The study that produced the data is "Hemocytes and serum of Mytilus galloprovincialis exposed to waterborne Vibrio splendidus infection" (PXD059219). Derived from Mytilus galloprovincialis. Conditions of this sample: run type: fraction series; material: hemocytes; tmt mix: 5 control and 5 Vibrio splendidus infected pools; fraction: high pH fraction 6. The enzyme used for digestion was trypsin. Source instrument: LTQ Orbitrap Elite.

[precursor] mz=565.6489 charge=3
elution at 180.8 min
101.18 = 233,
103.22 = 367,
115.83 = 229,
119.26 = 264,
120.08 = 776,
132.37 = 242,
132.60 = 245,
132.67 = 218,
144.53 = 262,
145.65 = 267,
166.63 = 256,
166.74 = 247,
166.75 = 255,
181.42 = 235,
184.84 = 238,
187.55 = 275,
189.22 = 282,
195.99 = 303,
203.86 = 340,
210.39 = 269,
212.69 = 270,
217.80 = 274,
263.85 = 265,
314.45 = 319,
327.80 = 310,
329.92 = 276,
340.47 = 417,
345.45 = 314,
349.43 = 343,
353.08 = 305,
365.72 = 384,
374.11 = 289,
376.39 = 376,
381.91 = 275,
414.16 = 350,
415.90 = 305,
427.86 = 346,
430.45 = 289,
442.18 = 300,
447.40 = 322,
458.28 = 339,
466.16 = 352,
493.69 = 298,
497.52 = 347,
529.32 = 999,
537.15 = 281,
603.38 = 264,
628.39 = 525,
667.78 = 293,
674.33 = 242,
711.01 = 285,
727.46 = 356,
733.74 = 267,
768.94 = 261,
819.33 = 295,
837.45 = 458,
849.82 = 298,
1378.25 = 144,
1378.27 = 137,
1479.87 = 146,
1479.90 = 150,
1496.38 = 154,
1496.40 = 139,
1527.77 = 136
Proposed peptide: [TMT6plex]-DLAVVMFETATLR
Estimated confidence: highly likely
PTMs: a TMT 6/10/11-plex tag on the N-terminus
Formula: C73[13C]4H128N17[15N]O22S
Monoisotopic mass: 1693.9276 Da
Precursor error: -1.6 ppm
Explained intensity: 18%
Bonds covered: 5 of 12
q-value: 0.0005
Neutral mass: 1693.925 Da
Order not shown by the fragments: D1-L2, F7-R13
Interpreted peaks: imm F = 120.08, b2+ = 458.28, b3+ = 529.32, b4+ = 628.39, b5+ = 727.46, y7+ = 837.45